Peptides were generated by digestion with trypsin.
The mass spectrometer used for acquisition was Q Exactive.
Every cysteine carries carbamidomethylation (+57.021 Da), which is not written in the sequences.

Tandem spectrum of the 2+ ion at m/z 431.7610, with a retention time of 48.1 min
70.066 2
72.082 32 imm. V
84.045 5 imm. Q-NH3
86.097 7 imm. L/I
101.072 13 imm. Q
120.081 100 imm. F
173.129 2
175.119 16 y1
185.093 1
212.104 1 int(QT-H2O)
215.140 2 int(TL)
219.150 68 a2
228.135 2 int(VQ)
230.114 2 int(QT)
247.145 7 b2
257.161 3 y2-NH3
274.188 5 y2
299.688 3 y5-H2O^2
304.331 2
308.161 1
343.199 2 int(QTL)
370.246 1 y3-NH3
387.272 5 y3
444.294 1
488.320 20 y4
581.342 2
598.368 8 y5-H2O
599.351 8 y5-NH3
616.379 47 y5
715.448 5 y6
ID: FVQTLVR (99%)
Theoretical neutral mass: 861.5072 Da
Precursor error: +0.2 ppm
Explained intensity: 97%
Bonds covered: 6 of 6
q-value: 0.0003
Measured neutral mass: 861.507 Da
Residues whose order the peaks leave open: none